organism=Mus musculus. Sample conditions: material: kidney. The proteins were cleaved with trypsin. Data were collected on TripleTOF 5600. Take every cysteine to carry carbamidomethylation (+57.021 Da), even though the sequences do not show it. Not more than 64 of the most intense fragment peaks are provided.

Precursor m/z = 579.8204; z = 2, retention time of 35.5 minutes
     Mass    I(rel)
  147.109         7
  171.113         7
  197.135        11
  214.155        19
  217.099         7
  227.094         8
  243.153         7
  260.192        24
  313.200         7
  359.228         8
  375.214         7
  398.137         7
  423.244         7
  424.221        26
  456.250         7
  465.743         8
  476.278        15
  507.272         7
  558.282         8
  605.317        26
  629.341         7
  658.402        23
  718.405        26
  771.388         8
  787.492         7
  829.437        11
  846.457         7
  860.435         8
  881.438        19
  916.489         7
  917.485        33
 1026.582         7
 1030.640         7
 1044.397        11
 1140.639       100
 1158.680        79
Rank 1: QLAQIETDLK
Probability correct: 99%
Alternatives: none
PTMs: none
Calculated monoisotopic mass: 1157.6292 Da
Precursor mass error: -2.5 ppm
Bond coverage: 6 of 9
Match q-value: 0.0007
Source protein: V-type proton ATPase subunit C 2 (Atp6v1c2, Q99L60)
Protein positions: 127-136
Taxon: Mus musculus
Neutral mass: 1157.626 Da
Order not fixed by the main ion series: Q1-L2, T7-D8, L9-K10
Fragment annotation: 917.49: y8 | 424.22: b4-NH3 | 605.32: y5 | 718.41: y6 | 260.19: y2 | 881.44: b8-H2O | 214.16: a2 | 476.28: y4 | 829.44: y7-NH3 | 507.27: y9-NH3^2 | 846.46: y7